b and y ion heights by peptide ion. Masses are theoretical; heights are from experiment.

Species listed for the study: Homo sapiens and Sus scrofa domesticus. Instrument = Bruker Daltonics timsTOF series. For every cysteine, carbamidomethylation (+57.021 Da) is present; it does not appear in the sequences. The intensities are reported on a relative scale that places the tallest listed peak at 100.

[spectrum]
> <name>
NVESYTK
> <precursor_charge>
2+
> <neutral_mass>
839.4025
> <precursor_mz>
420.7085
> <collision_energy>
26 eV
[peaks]
248.160	63 [y2]
411.224	100 [y3]
498.256	71 [y4]
627.298	89 [y5]
726.367	47 [y6]

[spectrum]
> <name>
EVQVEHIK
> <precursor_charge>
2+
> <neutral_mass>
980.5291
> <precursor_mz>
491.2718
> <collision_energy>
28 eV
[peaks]
357.177	7 [b3]
397.256	16 [y3]
526.298	100 [y4]
585.288	33 [b5]
625.367	71 [y5]
722.347	37 [b6]
753.425	74 [y6]
835.431	53 [b7]

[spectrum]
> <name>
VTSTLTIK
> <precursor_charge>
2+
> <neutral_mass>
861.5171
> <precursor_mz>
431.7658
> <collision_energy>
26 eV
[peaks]
260.197	27 [y2]
361.245	95 [y3]
474.329	58 [y4]
575.376	50 [y5]
662.408	100 [y6]
763.456	53 [y7]

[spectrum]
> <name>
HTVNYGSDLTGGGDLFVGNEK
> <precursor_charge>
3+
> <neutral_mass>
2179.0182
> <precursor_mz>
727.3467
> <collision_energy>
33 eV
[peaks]
276.155	4 [y2]
390.198	18 [y3]
447.220	30 [y4]
494.230	25 [b9^2]
544.754	100 [b10^2]
546.288	41 [y5]
546.770	32 [y11^2]
615.289	25 [b5]
653.836	34 [y13^2]
672.310	22 [b6]
687.800	39 [b14^2]
693.357	20 [y6]
759.342	48 [b7]
806.441	4 [y7]
817.876	27 [b16^2]
874.369	57 [b8]
978.489	18 [y9]
987.453	24 [b9]
1035.510	4 [y10]
1088.501	20 [b10]
1092.532	23 [y11]
1193.580	5 [y12]
1306.664	24 [y13]

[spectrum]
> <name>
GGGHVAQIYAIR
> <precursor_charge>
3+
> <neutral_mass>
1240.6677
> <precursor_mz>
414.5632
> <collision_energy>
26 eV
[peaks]
288.203	63 [y2]
309.131	33 [b4]
359.240	70 [y3]
408.199	49 [b5]
442.225	31 [b9^2]
479.236	63 [b6]
522.303	100 [y4]
607.295	52 [b7]
635.388	57 [y5]
720.379	52 [b8]

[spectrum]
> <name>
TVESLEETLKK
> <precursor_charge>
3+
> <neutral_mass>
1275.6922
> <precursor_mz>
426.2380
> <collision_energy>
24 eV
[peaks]
388.292	16 [y3]
430.758	100 [y7^2]
489.340	17 [y4]
538.795	45 [y9^2]
618.382	53 [y5]
747.425	79 [y6]
860.509	45 [y7]
947.541	48 [y8]